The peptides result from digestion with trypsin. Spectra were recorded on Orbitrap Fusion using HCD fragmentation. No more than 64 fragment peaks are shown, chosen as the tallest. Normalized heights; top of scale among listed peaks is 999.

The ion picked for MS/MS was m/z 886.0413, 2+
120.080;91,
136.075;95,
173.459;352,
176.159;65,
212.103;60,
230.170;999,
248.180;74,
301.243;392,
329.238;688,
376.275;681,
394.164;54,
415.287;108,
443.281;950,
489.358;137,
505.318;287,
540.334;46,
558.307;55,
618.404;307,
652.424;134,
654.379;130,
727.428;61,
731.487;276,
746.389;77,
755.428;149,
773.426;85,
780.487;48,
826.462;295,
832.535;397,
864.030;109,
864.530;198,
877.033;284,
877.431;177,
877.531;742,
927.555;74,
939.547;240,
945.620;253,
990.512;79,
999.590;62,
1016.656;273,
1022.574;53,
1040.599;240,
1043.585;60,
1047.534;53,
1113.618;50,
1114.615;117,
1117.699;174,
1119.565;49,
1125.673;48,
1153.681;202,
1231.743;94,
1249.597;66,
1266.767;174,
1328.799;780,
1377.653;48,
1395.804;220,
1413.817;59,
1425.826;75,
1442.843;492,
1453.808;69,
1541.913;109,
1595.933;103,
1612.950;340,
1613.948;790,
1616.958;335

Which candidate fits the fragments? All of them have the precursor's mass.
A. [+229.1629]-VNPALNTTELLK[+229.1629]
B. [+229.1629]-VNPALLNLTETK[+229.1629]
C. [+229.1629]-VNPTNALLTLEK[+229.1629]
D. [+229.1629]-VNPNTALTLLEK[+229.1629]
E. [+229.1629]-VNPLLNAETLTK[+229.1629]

Answer: D

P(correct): 0.99
Assignments: y1 +K[+229.1629] 376.275, y2 +E 505.318, y3 +L 618.404, y4 +L 731.487, y5 +T 832.535, y6 +L 945.620, y7 +A 1016.656, y8 +T 1117.699, y9 +N 1231.743, y10 +P 1328.799, y11 +N 1442.843, b1 +[+229.1629]-V 329.238, b2 +N 443.281, b3 +P 540.334, b4 +N 654.379, b5 +T 755.428, b6 +A 826.462, b7 +L 939.547, b8 +T 1040.599, b9 +L 1153.681, b10 +L 1266.767, b11 +E 1395.804, y11-NH3 1425.826, a1 301.243, a2 415.287, a5 727.428, precursor-H2O^2 877.033, precursor-NH3^2 877.531, NP internal 212.103, intact tag 230.170